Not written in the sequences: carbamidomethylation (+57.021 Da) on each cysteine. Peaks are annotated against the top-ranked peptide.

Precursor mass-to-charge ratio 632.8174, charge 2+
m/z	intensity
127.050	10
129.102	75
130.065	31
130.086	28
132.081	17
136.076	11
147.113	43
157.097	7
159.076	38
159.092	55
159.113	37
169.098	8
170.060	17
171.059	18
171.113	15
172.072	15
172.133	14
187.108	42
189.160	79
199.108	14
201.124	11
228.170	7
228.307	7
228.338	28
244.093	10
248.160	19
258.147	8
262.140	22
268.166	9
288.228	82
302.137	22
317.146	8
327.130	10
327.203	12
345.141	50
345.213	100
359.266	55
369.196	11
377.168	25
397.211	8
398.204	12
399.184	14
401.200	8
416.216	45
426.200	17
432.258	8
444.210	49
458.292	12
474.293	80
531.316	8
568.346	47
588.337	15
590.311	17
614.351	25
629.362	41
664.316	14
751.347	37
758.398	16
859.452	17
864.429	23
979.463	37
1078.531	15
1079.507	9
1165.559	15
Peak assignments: 147.113 -> y1; 262.140 -> y2; 377.168 -> y3; 664.316 -> y6; 751.347 -> y7; 864.429 -> y8; 979.463 -> y9; 1078.531 -> y10; 1165.559 -> y11; 187.108 -> b2; 401.200 -> b4; 129.102 -> y1-H2O; 130.086 -> y1-NH3; 169.098 -> b2-H2O; 268.166 -> b3-H2O; 159.113 -> a2; 302.137 -> int. SVD
Possible sequences:
1) VSVDLSSSLN[Deamidated]DK (prob. 0.99)
Mods: deamidation on N10 | Elemental formula: C52H89N13O23 | Calculated mass: 1263.6194 Da | Share of listed intensity explained: 28% | Backbone bonds with an ion: 9 of 11 | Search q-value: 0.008 | From protein: Outer membrane protein beta-barrel domain-containing protein (NCTC10529_01693, A0AAX2J7N4) | Taxon: Kingella kingae

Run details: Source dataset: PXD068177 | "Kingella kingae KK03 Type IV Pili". The sample originates from Kingella kingae PYKK081. Sample details: strain: KK03; genotype: wild type; material: purified type IV pili; medium: chocolate agar. Enzyme: trypsin. MS/MS acquired on Orbitrap Exploris 480.